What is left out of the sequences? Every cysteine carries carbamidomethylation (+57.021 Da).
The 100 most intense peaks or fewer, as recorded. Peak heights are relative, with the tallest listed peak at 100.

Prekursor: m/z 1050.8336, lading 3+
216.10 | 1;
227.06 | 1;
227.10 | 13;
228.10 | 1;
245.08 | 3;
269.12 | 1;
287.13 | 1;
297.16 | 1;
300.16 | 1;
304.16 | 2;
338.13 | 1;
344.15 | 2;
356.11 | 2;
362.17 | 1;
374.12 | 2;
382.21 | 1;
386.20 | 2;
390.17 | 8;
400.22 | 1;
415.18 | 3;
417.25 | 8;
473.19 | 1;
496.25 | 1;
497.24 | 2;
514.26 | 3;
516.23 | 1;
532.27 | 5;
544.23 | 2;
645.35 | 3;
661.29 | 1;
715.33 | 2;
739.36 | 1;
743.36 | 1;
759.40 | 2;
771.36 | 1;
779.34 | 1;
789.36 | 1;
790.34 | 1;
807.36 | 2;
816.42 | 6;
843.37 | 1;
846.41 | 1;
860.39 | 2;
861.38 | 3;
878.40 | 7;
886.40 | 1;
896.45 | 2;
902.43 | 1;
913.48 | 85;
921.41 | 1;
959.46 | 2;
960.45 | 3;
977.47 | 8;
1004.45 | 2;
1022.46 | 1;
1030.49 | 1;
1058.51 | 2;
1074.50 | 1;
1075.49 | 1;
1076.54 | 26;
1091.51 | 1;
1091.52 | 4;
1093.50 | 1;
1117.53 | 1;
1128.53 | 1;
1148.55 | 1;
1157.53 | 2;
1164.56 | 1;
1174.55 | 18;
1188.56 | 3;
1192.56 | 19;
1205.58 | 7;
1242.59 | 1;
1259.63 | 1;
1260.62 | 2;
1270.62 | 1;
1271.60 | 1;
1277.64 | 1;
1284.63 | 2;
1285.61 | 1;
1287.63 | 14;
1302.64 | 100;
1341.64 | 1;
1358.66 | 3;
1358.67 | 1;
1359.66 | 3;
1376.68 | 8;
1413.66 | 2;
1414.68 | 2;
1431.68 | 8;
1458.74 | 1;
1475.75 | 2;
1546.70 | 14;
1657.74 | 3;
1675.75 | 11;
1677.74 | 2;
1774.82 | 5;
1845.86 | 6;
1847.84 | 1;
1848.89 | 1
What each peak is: 216.10 int(NT), 227.10 int(EP), 245.08 int(ED), 269.12 int(PGN), 287.13 y2-NH3, 297.16 b4-H2O, 300.16 int(AVE), 304.16 y2, 344.15 int(VED), 356.11 int(EDE-H2O), 374.12 int(EDE), 382.21 int(PGNL), 386.20 b5, 390.17 int(PEY), 400.22 y3-NH3, 415.18 int(AVED), 417.25 y3, 473.19 int(VEDE), 496.25 b7-H2O, 497.24 int(PGNLD), 514.26 b7, 532.27 y4, 645.35 y5, 715.33 b9, 759.40 y6, 816.42 y7, 860.39 b10-H2O, 861.38 b10-NH3, 878.40 b10, 896.45 y8-NH3, 913.48 y8, 959.46 b11-H2O, 960.45 b11-NH3, 977.47 b11, 1030.49 y18 2+, 1076.54 y9, 1091.51 b12, 1164.56 a13, 1174.55 b13-H2O, 1188.56 y10-NH3, 1192.56 b13, 1205.58 y10, 1284.63 y11-H2O, 1285.61 y11-NH3, 1287.63 b14-H2O, 1302.64 y11, 1358.67 b15-H2O, 1359.66 b15-NH3, 1376.68 b15, 1413.66 y12-H2O, 1414.68 y12-H2O isotope, 1431.68 y12, 1475.75 b16, 1546.70 y13, 1657.74 y14-H2O, 1675.75 y14, 1774.82 y15, 1845.86 y16
Suggested sequence: VASGAGASNYVNTIAVEDEPEYPGNLDLER (near certain)
Monoisotopic mass: 3149.4789 Da
Intensity explained: 89%
Bonds covered: 22 of 29
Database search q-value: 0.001
Observed mass: 3149.479 Da
Order not fixed by the main ion series: V1-A5, G6-A7, S8-N9, E29-R30

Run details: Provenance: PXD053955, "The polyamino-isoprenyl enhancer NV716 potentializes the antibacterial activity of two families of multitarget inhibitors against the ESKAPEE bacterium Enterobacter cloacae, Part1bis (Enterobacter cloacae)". The sample originates from Enterobacter cloacae. Experimental condition: strain: ATCC 23355; material: cell lysate; extract: streptavidin enrichment of click-labelled proteins. Enzymatic digestion was performed using trypsin. Acquired on Q Exactive Plus. Charge deconvolution was applied to those fragments whose charge was readable.